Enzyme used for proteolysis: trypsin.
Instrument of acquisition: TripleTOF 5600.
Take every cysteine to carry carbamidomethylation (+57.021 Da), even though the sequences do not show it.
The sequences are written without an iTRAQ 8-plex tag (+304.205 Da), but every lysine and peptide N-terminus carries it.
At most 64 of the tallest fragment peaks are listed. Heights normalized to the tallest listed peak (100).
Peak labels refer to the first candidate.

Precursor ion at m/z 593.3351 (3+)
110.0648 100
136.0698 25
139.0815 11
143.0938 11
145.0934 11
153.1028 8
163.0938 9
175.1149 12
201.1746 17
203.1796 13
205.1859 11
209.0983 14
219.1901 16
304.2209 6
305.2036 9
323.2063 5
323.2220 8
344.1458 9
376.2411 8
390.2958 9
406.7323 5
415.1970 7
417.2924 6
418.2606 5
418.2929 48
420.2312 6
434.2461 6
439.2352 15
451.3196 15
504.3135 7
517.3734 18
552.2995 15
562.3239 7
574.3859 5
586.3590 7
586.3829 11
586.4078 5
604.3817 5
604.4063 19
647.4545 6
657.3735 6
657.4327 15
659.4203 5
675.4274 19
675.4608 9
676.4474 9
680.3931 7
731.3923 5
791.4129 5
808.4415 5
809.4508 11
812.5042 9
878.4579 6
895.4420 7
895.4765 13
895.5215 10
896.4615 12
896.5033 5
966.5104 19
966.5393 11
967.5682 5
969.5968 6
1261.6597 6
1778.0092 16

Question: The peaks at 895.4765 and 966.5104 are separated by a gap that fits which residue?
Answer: Difference 71.0339, in line with alanine (A) (residue mass 71.0371).

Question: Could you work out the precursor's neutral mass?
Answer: Applying (m/z − 1.00728) × 3 yields 1776.983 Da.

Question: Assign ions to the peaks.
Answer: y3 439.2352 | y6 808.4415 | y7 895.4765 | y8 966.5104 | y9(2+) 552.2995 | y11 1261.6597 | b2 517.3734 | b3 604.4063 | b5 812.5042 | y6-NH3 791.4129 | y7-NH3 878.4579 | b4-H2O 657.4327 | parent 1778.0092 | int(ASQQ) 415.1970

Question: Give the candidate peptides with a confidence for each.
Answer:
#1 LVSAHASQQIYTR	99%

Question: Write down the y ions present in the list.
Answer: y3, y6, y7, y8, y9 and y11.

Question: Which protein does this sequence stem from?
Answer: 40S ribosomal protein S25 (Ahy_A06g027509, A0A445CNW1), residues 120 to 132; the same sequence is also encoded elsewhere (other genes: 2).

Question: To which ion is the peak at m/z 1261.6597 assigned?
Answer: m/z 1261.6597 is due to y11, that is, the last 11 residues (SAHASQQIYTR), charge 1+.